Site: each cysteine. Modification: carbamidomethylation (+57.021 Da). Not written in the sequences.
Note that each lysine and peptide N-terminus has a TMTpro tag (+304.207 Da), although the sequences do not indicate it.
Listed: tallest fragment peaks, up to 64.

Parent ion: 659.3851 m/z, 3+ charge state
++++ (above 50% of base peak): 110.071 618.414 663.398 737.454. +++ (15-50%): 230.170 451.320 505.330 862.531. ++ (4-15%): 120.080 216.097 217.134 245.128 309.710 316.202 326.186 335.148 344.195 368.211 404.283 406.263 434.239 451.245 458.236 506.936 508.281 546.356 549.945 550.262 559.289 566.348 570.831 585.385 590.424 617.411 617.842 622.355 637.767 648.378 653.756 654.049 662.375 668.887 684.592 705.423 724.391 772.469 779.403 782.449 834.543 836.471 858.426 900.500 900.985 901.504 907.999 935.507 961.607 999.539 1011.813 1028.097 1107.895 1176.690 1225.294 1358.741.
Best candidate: TVLPFVNTHPDK (99%)
Modifications: only the fixed ones
Elemental formula: C79[13C]14H148N18[15N]4O24
Theoretical neutral mass: 1975.1388 Da
Matched intensity: 58%
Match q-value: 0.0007
Species: Homo sapiens
Precursor neutral mass: 1975.133 Da
Residues the ladder does not order: P4-F5
Fragment annotation: 110.07 is immonium H, 120.08 is immonium F, 216.10 is internal NT, 217.13 is internal PF-CO, 245.13 is internal PF, 344.20 is internal PFV, 406.26 is b1+, 451.32 is y1+, 458.24 is internal PFVN, 505.33 is b2+, 508.28 is y6++, 559.29 is internal PFVNT, 566.35 is y2+, 590.42 is a3+, 618.41 is b3+, 648.38 is b9-H2O++, 663.40 is y3+, 782.45 is y4-H2O+, 834.54 is a5+, 862.53 is b5+, 901.50 is y5+, 961.61 is b6+, 1176.69 is b8+, 1358.74 is y9+

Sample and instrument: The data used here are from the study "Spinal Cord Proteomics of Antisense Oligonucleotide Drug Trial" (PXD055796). organism=Homo sapiens. The protease here was trypsin. Which instrument and fragmentation? Orbitrap Astral and HCD.